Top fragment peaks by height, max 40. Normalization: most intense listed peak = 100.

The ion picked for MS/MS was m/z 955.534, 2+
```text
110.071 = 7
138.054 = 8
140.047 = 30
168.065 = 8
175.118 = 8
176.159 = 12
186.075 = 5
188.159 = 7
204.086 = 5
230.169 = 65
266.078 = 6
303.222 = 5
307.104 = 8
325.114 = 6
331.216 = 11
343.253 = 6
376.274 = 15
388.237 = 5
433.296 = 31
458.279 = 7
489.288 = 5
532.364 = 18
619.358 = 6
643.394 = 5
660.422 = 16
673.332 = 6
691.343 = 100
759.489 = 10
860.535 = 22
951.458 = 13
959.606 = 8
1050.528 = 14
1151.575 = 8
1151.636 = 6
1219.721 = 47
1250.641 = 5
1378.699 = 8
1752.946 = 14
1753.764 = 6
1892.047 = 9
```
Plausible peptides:
1. [TMT6plex]-TGTSDPYVTVQVGK[TMT6plex] (prob. 99%)
Modified residues: a TMT 6/10/11-plex tag on the N-terminus and a TMT 6/10/11-plex tag on K14 | Formula: C79[13C]8H142N18[15N]2O27 | Monoisotopic mass: 1909.0562 Da | Matched intensity: 72% | Cleavages seen: 11 of 13 | Protein: Uncharacterized protein (NEMVEDRAFT_v1g134873, A7SW72) | Protein's organism: Nematostella vectensis | Measured neutral mass: 1909.053 Da | Stretches of unproven order: S4-D5, P6-Y7
Matched peaks: 230.169: cleaved tag; 303.222: a(1); 331.216: b(1); 376.274: y(1); 388.237: b(2); 433.296: y(2); 489.288: b(3); 532.364: y(3); 643.394: y(4)-NH3; 660.422: y(4); 673.332: b(5)-H2O; 691.343: b(5); 759.489: y(5); 860.535: y(6); 951.458: b(7); 959.606: y(7); 1050.528: b(8); 1151.575: b(9); 1219.721: y(9); 1250.641: b(10); 1378.699: b(11)

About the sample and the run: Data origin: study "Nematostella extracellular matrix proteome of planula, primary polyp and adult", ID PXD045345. Source organism: Nematostella vectensis. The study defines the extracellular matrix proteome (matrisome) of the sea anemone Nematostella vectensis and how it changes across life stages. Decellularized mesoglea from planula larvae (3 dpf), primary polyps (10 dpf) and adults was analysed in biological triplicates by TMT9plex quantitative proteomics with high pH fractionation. Peptides were produced with trypsin as the protease. Acquisition instrument: Q Exactive.